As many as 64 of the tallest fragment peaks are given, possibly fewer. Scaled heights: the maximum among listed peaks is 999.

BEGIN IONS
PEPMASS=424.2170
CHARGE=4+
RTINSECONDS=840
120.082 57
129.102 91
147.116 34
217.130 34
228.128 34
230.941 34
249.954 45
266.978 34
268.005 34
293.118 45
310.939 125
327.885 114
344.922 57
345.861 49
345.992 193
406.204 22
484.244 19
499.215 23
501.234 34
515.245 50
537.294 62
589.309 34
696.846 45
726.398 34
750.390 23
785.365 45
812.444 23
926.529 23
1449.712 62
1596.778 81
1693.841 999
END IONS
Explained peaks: 537.294 -> y4+ | 812.444 -> y6+ | 589.309 -> y9++ | 696.846 -> y11++ | 1449.712 -> y12+ | 1596.778 -> y13+ | 129.102 -> y1-H2O+ | 406.204 -> y3-H2O+ | 217.130 -> a2+ | 1693.841 -> p+ | 120.082 -> immonium F
Best hit: PFGNTHNNFKLNYK [0.90]
Modified residues: none; Calculated monoisotopic mass: 1692.8372 Da; Mass error: +1.0 ppm; Bond coverage: 6 of 13; Protein: creatine kinase (ckma, A0A8C4GJ74); Species: Dicentrarchus labrax

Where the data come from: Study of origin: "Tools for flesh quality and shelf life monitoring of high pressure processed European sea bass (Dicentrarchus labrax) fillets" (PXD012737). In terms of species, the sample is from Dicentrarchus labrax. Myofibrillar (Tris/DTT/SDS) or sarcoplasmic (Tris) muscle extracts, acrylamide alkylation, short-GeLC in-gel trypsin digestion, C18 cleanup; nanoLC ChromXP C18 45 min gradient, TripleTOF 5600, IDA library of pooled mixture then SWATH per pool. The sample: run type: pooled QC. The protease here was trypsin. Tandem mass spectra were obtained on TripleTOF 5600.